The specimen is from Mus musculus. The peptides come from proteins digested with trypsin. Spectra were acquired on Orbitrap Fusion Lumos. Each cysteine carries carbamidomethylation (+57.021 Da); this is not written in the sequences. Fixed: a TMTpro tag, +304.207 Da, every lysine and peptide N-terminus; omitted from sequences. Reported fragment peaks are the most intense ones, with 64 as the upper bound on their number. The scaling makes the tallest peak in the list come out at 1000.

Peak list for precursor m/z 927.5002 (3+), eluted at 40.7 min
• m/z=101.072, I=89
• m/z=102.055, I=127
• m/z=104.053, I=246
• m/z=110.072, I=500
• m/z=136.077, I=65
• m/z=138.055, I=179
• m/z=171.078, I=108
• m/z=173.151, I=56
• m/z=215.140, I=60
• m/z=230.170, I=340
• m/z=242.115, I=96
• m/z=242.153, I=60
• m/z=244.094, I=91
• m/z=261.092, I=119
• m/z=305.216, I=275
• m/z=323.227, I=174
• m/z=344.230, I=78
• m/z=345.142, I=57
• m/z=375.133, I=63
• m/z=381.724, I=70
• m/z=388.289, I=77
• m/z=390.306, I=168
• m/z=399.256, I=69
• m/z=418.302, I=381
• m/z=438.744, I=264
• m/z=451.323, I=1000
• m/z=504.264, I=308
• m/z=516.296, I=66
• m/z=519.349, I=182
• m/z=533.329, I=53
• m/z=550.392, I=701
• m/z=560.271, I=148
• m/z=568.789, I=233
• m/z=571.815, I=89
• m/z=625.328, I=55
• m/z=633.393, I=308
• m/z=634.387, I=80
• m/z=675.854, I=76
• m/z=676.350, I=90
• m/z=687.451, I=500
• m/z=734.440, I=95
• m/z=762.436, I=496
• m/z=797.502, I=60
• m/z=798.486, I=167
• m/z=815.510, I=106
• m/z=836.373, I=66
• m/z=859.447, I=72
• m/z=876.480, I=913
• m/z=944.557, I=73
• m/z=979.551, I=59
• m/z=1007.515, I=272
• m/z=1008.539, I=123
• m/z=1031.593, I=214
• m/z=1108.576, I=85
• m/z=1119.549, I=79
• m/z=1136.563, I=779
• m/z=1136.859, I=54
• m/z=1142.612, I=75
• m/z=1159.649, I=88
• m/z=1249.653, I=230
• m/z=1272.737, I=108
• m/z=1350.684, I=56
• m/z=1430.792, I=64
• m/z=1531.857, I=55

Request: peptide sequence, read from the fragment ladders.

The precursor at m/z 927.5002, charge 3+, has a neutral mass of 2779.479 Da.

y ions: C-terminus first, starting mass water plus a proton (19.018):
y1 451.323: +432.305 = K(+304.21)
y2 550.392: +99.069 = V
y3 687.451: +137.059 = H
y4 815.510: +128.059 = Q
y5 944.557: +129.047 = E
y6 1031.593: +87.036 = S
y7 1159.649: +128.056 = Q
y8 1272.737: +113.088 = L/I
y10 1430.792: +158.055 = a gap that fits A + S, or G + T (order open)
y11 1531.857: +101.065 = T
How far from the last y ion to MH+? 1248.63 = residues not identified by this step

b ladder from the N-terminus, baseline proton = 1.007:
b1 418.302: +417.295 = L/I with the terminal +304.21
b2 519.349: +101.047 = T
b3 633.393: +114.044 = N
b4 762.436: +129.043 = E
b5 876.480: +114.044 = N
b6 1007.515: +131.035 = M
b7 1136.563: +129.048 = E
b8 1249.653: +113.090 = L/I
b9 1350.684: +101.031 = T

What the steps support is LTNENMELT[gap 158.055]LQSEQHVK; they leave the rest open. L is written for L/I.

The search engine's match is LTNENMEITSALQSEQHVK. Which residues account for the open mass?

- SA: calculated 158.069, observed 158.055
Its calculated mass is 2779.467 Da, and the precursor gives 2779.479.

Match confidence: almost certain, 99%
Peaks accounted for:
  101.072 imm(Q)
  102.055 imm(E)
  104.053 imm(M)
  110.072 imm(H)
  215.140 int(IT)
  242.153 int(LQ)
  244.094 int(NE)
  261.092 int(ME)
  305.216 tag ion
  344.230 y3^2
  345.142 int(TNE)
  375.133 int(ENM)
  390.306 a1
  418.302 b1
  451.323 y1
  516.296 y6^2
  519.349 b2
  550.392 y2
  571.815 y7-17^2
  633.393 b3
  687.451 y3
  734.440 a4
  762.436 b4
  797.502 y4-18
  798.486 y4-17
  815.510 y4
  859.447 b5-17
  876.480 b5
  944.557 y5
  1007.515 b6
  1031.593 y6
  1108.576 a7
  1119.549 b7-17
  1136.563 b7
  1142.612 y7-17
  1159.649 y7
  1249.653 b8
  1272.737 y8
  1350.684 b9
  1430.792 y10
  1531.857 y11